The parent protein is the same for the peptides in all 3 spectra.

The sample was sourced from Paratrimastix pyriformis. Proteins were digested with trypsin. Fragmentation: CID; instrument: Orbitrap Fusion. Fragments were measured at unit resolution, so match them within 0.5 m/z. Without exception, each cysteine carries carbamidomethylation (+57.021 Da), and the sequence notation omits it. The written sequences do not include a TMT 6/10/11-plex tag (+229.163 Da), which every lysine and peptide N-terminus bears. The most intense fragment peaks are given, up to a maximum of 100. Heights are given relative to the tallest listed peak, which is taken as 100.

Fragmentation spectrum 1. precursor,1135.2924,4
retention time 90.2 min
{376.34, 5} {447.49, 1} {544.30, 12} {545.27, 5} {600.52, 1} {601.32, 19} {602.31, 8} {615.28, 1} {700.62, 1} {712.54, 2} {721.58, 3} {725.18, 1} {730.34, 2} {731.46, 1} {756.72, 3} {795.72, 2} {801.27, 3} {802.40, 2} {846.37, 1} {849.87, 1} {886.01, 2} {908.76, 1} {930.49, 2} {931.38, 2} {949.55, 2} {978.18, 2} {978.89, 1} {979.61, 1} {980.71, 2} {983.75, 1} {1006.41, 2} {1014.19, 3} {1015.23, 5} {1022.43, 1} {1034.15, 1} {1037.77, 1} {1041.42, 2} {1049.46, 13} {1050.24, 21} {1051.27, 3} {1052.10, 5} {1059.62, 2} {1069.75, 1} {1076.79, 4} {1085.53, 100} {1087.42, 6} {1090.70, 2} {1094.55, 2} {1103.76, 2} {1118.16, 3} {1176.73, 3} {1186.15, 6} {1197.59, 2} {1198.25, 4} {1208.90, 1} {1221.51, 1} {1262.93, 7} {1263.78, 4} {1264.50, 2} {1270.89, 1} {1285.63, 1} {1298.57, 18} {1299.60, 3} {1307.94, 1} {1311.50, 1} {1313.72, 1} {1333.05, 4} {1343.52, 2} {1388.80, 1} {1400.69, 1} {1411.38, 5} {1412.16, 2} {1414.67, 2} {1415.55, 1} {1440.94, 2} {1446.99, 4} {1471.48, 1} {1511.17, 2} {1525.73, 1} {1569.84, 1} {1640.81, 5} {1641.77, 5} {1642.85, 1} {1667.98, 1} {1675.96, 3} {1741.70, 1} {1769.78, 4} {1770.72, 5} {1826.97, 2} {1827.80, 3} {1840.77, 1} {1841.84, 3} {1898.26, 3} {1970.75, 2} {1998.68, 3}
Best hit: KQEQPEGGEAGEAGEAAAPEEAPEAEEEAEEEAEGPAK
Certainty: 0.99
Assigned peaks: y1 at 376.34, y3 at 544.30, y4 at 601.32, y5 at 730.34, y6 at 801.27, y8 at 1059.62, b9++ at 721.58, b13 at 1769.78, b14 at 1826.97, b16++ at 1014.19, b17++ at 1049.46, b18++ at 1085.53, b20++ at 1198.25, b22++ at 1298.57, b25++ at 1446.99, b29++ at 1675.96, y3 isotope at 545.27, y4 isotope at 602.31, y5 isotope at 731.46, b13 isotope at 1770.72, b14 isotope at 1827.80

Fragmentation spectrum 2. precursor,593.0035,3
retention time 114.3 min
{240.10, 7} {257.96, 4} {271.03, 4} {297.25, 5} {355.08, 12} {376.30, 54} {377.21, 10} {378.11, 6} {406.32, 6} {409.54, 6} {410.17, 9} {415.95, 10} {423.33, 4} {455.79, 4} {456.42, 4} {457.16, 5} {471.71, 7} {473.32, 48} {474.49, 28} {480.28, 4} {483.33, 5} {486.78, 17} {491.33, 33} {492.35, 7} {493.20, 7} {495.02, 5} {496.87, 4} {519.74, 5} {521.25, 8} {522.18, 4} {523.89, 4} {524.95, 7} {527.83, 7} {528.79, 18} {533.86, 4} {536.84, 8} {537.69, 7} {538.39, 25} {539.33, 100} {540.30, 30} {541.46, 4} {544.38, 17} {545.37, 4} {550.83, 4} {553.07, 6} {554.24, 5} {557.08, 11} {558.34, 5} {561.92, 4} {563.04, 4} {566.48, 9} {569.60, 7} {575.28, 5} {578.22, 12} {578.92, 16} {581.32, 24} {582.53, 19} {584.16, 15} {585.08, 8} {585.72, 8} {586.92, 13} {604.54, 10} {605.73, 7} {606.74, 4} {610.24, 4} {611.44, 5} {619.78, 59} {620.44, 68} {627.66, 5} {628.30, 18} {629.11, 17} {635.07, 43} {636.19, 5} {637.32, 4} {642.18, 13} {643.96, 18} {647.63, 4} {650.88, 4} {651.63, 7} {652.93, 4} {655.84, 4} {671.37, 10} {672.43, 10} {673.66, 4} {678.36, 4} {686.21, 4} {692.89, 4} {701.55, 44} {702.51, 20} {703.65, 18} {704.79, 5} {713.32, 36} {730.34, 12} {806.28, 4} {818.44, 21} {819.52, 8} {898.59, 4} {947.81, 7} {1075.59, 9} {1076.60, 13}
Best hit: QVTLFEQYYK
Certainty: 0.99
Assigned peaks: y1 at 376.30, y2 at 539.33, y4++ at 415.95, y5++ at 480.28, b2 at 457.16, b3 at 558.34, b4 at 671.37, b5 at 818.44, b5++ at 410.17, b7 at 1075.59, b7++ at 538.39, b8++ at 619.78, b9++ at 701.55, y1 isotope at 377.21, b5 isotope at 819.52

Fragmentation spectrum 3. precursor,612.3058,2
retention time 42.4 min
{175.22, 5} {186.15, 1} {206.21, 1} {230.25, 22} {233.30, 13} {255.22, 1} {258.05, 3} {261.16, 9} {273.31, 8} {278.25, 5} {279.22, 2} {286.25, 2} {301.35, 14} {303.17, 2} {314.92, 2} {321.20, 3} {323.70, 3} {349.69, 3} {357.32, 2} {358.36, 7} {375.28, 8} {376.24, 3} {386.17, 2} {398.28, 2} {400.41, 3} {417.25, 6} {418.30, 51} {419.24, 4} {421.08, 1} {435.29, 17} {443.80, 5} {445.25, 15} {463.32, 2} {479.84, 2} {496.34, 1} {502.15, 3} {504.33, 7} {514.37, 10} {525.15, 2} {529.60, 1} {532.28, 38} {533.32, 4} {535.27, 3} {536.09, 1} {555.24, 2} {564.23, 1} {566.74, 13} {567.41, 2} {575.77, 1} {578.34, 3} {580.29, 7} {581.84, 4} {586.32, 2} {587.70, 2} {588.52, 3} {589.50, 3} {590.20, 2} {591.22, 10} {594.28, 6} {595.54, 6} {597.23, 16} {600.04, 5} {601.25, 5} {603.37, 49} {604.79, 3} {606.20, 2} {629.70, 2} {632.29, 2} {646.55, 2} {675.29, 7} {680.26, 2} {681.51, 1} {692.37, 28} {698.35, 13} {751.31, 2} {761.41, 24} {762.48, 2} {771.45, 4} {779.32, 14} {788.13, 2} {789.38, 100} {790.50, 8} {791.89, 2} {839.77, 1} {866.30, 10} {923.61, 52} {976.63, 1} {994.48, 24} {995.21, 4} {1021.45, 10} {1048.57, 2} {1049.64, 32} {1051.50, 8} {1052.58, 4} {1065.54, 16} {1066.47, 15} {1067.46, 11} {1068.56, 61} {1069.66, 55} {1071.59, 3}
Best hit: AGSSPCPYR
Certainty: 0.99
Assigned peaks: y1 at 175.22, y3 at 435.29, y5 at 692.37, y6 at 779.32, y7 at 866.30, y8 at 923.61, b1 at 301.35, b2 at 358.36, b3 at 445.25, b4 at 532.28, b6 at 789.38, b8 at 1049.64, y2-NH3 at 321.20, y3-NH3 at 418.30, y4-NH3 at 578.34, y5-NH3 at 675.29, b4-H2O at 514.37, b6-H2O at 771.45, a1 at 273.31, a4 at 504.33, a8 at 1021.45, y6-H2O or a6 at 761.41, prec-H2O++ at 603.37, y3-NH3 isotope at 419.24, b4 isotope at 533.32, b6 isotope at 790.50

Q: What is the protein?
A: protein-tyrosine-phosphatase (PAPYR_3246, A0ABQ8UN49).